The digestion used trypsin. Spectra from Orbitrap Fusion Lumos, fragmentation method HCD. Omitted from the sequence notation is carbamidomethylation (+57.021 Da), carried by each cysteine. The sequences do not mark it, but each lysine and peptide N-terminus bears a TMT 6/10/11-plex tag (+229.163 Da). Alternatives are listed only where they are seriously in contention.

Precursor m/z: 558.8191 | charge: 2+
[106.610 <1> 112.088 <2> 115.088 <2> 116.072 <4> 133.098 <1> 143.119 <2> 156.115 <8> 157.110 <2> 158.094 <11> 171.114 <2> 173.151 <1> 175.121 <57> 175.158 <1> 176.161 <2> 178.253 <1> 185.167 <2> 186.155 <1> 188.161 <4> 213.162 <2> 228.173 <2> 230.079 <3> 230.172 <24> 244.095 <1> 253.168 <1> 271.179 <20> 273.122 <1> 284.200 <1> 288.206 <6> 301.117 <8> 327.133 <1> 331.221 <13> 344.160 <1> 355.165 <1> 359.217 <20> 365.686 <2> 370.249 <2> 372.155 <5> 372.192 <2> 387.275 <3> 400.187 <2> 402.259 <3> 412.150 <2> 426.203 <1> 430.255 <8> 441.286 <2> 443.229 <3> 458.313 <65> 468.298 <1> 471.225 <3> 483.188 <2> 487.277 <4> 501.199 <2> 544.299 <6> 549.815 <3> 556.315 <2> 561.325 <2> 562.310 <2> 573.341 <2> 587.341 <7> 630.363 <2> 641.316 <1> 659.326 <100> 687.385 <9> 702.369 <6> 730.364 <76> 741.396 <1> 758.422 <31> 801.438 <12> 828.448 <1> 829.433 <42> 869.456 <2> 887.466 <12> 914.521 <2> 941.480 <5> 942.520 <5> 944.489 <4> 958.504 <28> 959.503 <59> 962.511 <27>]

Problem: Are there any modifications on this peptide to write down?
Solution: No.

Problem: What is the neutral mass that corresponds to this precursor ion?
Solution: (m/z − 1.00728) × 2 = 1115.624 Da.

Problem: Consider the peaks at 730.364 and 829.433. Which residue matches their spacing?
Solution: The distance between the peaks is 99.069, which fits the residue mass of valine (V), 99.068.

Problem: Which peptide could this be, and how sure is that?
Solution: EAGGDAVLR, secure, 99%

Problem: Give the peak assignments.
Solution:
| m/z | ion |
|---|---|
| 175.121 | y1 |
| 288.206 | y2 |
| 387.275 | y3 |
| 458.313 | y4 |
| 573.341 | y5 |
| 630.363 | y6 |
| 687.385 | y7 |
| 758.422 | y8 |
| 359.217 | b1 |
| 430.255 | b2 |
| 487.277 | b3 |
| 544.299 | b4 |
| 659.326 | b5 |
| 730.364 | b6 |
| 829.433 | b7 |
| 942.520 | b8 |
| 157.110 | y1-18 |
| 158.094 | y1-17 |
| 271.179 | y2-17 |
| 370.249 | y3-17 |
| 441.286 | y4-17 |
| 556.315 | y5-17 |
| 741.396 | y8-17 |
| 641.316 | b5-18 |
| 331.221 | a1 |
| 402.259 | a2 |
| 702.369 | a6 |
| 801.438 | a7 |
| 914.521 | a8 |
| 549.815 | precursor-18^2+ |
| 143.119 | AV-28 internal |
| 171.114 | AV internal |
| 185.167 | VL-28 internal |
| 213.162 | VL internal |
| 230.079 | GGD internal |
| 244.095 | GDA internal |
| 284.200 | AVL internal |
| 301.117 | AGGD internal |
| 112.088 | R-17 immonium |
| 230.172 | cleaved tag |

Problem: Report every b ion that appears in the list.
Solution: b1, b2, b3, b4, b5, b6, b7 and b8.

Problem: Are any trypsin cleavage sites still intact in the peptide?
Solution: No missed cleavages.

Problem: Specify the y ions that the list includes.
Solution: y1, y2, y3, y4, y5, y6, y7 and y8.

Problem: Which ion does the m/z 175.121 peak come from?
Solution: m/z 175.121 corresponds to y1, i.e. the last residue (R), charge 1+.